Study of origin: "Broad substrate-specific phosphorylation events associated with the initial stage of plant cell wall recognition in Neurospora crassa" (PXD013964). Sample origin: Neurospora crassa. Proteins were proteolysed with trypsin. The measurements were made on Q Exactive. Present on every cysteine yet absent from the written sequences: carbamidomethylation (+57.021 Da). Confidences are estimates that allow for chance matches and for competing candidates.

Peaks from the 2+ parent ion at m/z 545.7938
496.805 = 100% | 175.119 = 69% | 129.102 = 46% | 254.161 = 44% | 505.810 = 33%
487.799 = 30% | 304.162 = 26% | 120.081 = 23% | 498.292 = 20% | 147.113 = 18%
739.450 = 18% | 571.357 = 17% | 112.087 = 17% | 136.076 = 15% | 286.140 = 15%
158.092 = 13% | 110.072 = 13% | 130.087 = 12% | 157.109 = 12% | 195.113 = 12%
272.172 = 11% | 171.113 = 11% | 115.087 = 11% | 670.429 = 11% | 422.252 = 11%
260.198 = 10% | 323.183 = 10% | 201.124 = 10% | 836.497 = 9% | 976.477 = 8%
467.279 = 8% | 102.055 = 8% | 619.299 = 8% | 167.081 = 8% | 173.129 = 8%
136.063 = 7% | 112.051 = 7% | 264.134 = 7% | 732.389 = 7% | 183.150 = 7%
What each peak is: 112.087 = imm R-NH3 | 157.109 = y1-H2O | 158.092 = y1-NH3 | 173.129 = internal SI-CO | 175.119 = y1 | 201.124 = internal SI | 254.161 = b2 | 323.183 = b3-H3PO4 | 422.252 = b4-H3PO4 | 496.805 = precursor-H3PO4++ | 571.357 = y5 | 670.429 = y6 | 739.450 = y7-H3PO4 | 836.497 = y8-H3PO4
Match: RPS(ph)VPVSIR (prob. 99%)
Modifications: phosphorylation on S3
Precursor error: +3.2 ppm
Matched intensity: 48%
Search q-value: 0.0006
Precursor neutral mass: 1089.573 Da
Stretches of unproven order: R1-P2, P5-I8